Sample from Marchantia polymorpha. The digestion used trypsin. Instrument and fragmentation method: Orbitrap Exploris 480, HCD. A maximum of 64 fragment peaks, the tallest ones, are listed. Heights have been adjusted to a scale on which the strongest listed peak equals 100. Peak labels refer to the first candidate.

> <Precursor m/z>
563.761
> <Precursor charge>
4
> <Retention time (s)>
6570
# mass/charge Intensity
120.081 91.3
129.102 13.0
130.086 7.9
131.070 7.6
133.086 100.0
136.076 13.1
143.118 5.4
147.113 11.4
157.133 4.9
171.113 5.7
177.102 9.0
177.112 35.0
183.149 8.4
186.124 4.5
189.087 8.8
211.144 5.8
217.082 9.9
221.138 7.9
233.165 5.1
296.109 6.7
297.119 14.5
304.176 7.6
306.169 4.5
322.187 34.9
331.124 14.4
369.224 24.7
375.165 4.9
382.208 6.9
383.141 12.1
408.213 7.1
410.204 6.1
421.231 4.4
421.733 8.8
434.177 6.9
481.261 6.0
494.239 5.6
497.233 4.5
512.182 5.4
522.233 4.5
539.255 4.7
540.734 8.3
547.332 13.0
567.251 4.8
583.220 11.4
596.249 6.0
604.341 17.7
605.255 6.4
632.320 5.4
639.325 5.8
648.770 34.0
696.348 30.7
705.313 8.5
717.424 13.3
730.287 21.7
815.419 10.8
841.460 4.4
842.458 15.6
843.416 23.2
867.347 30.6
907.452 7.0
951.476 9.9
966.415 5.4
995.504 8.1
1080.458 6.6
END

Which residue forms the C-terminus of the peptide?
Lysine [K].

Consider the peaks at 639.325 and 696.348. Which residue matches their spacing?
The gap comes to 57.023. The residue that fits is glycine (G), residue mass 57.021.

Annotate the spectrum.
y1 +K 147.113
y2 +C[+45.9877] 296.109
y3 +S 383.141
y4 +E 512.182
y5 +A 583.220
y6 +F 730.287
y7 +H 867.347
y7++ 434.177
y8 +V 966.415
y9 +N 1080.458
y9++ 540.734
y10++ +E 605.255
y11++ +S 648.770
y12++ +L 705.313
b3 +AIH 322.187
b6 +PGY 639.325
b7 +G 696.348
b8 +F 843.416
y1-H2O 129.102
y1-NH3 130.086
y10-H2O++ 596.249
b3-H2O 304.176
a2 157.133
a8 815.419
int(SE-CO) 189.087
int(SE) 217.082
int(SEN) 331.124
int(PGYG) 375.165
int(PGYGF) 522.233
Imm-F 120.081
Imm-Y 136.076

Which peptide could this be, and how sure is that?
- AIHPGYGFLSENVHFAESC[+45.9877]K: 99%

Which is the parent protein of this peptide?
Methylcrotonoyl-CoA carboxylase subunit alpha, mitochondrial (AXG93_3437s1140, A0A176W0T2), residues 152 to 171.

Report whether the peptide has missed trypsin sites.
Missed sites: 0.